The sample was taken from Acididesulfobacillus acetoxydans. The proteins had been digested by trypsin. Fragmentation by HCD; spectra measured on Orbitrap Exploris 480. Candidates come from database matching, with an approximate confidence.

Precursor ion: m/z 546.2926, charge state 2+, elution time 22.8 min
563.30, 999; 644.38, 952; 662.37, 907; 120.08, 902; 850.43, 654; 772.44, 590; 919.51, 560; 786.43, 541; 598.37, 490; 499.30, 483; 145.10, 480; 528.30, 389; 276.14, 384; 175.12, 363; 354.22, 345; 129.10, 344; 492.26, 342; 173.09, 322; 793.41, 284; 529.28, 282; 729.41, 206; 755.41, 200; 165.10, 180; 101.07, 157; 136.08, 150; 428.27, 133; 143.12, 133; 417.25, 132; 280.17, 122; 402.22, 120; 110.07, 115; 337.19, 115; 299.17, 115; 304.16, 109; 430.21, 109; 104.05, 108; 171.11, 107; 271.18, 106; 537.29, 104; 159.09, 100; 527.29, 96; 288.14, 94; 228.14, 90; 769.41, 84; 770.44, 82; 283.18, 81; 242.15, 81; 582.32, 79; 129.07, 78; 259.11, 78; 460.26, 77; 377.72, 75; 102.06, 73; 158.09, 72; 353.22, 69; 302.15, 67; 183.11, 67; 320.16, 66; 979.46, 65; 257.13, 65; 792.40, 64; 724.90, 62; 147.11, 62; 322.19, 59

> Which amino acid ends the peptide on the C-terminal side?
R, arginine.

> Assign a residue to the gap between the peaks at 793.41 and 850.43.
Spacing 57.02 -> glycine (G), residue mass 57.02.

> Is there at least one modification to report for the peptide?
Yes. Present: oxidation on M9.

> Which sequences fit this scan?
AGLGMVAGM[Oxidation]LR
P(correct): 0.99

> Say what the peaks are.
y1+ at 175.12 | y4+ at 492.26 | y5+ at 563.30 | y6+ at 662.37 | y7+ at 793.41 | y8+ at 850.43 | b2+ at 129.07 | b3+ at 242.15 | b4+ at 299.17 | b5+ at 430.21 | b6+ at 529.28 | y1-NH3+ at 158.09 | y2-NH3+ at 271.18 | y4-CH4SO+ at 428.27 | y5-CH4SO+ at 499.30 | y6-CH4SO+ at 598.37 | y7-CH4SO+ at 729.41 | y8-CH4SO+ at 786.43 | b7-H2O+ at 582.32 | a2+ at 101.07 | a5+ at 402.22 | precursor-H2O++ at 537.29 | int GLG at 228.14 | int GMV at 288.14 | imm M at 104.05
Likely interfering peptide: TAFQVQLER/2 at m/z 546.30, with b2+ at 173.09 | y2+ at 304.16 | b3+ at 320.16 | y3+ at 417.25 | y5+ at 644.38 | y6+ at 772.44 | y7+ at 919.51